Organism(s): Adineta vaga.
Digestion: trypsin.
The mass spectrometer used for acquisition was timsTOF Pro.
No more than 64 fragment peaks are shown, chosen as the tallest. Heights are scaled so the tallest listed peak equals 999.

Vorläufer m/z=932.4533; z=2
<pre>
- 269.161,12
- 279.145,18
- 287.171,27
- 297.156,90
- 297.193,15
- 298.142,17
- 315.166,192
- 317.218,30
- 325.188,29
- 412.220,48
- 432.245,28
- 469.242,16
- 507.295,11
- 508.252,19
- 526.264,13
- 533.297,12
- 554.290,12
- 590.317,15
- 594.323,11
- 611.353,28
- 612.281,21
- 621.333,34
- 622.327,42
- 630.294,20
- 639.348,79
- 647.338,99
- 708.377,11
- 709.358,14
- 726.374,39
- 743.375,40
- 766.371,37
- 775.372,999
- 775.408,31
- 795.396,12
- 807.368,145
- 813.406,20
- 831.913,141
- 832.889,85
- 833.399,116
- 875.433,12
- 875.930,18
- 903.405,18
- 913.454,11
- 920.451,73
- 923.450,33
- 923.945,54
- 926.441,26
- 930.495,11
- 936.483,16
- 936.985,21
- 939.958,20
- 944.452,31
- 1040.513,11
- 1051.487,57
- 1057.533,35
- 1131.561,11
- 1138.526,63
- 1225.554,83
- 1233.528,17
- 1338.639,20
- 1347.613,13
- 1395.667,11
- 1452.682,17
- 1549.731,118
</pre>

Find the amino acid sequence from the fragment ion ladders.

The precursor at m/z 932.4533 with charge 2+ has a neutral mass of 1862.892 Da.

y ladder, read from the C-terminal end, beginning with water plus a proton (19.018):
y(n) 317.218: +298.200 = residues left unassigned
y(n) 432.245: +115.027 = D
y(n) 533.297: +101.052 = T
y(n) 590.317: +57.020 = G
y(n) 647.338: +57.021 = G
y(n) 807.368: +160.030 = C(+57.02)
y(n) 920.451: +113.083 = L/I
y(n) 1051.487: +131.036 = M
y(n) 1138.526: +87.039 = S
y(n) 1225.554: +87.028 = S
y(n) 1338.639: +113.085 = L/I
y(n) 1395.667: +57.028 = G
y(n) 1452.682: +57.015 = G
y(n) 1549.731: +97.049 = P
Last y ion to MH+: 314.17 = a gap that fits K + W (order open)

Take a proton (1.007) as the start and read the b series from the N-terminus:
b(n) 315.166: +314.159 = a gap that fits K + W (order open)
b(n) 412.220: +97.054 = P
b(n) 469.242: +57.022 = G
b(n) 526.264: +57.022 = G
b(n) 639.348: +113.084 = L/I
b(n) 726.374: +87.026 = S
b(n) 813.406: +87.032 = S
b(n) 944.452: +131.046 = M
b(n) 1057.533: +113.081 = L/I

That gives [314.159]PGGLSSMLC[Carbamidomethyl]GGTD[298.200]; these steps do not settle the rest. Any L could be I.

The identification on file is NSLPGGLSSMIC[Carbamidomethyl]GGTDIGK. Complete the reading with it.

The gap of 314.159 is NSL, calculated 314.159.
The gap of 298.200 is IGK, calculated 298.200.
Peptide mass: 1862.887 Da (calculated).

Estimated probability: 99%
Peak assignments:
m/z 287.171: a3
m/z 297.156: b3-H2O
m/z 298.142: b3-NH3
m/z 315.166: b3
m/z 317.218: y3
m/z 325.188: int. LPGG
m/z 412.220: b4
m/z 432.245: y4
m/z 469.242: b5
m/z 508.252: b6-H2O
m/z 526.264: b6
m/z 533.297: y5
m/z 590.317: y6
m/z 611.353: a7
m/z 621.333: b7-H2O
m/z 622.327: b7-NH3
m/z 639.348: b7
m/z 647.338: y7
m/z 708.377: b8-H2O
m/z 709.358: b8-NH3
m/z 726.374: b8
m/z 766.371: y16-H2O++
m/z 775.372: y16++
m/z 795.396: b9-H2O
m/z 807.368: y8
m/z 813.406: b9
m/z 831.913: y17++
m/z 875.433: y18++
m/z 875.930: y18++ M+1
m/z 920.451: y9
m/z 923.450: precursor-H2O++
m/z 923.945: precursor-NH3++
m/z 926.441: b10-H2O
m/z 944.452: b10
m/z 1040.513: b11-NH3
m/z 1051.487: y10
m/z 1057.533: b11
m/z 1138.526: y11
m/z 1225.554: y12
m/z 1338.639: y13
m/z 1395.667: y14
m/z 1452.682: y15
m/z 1549.731: y16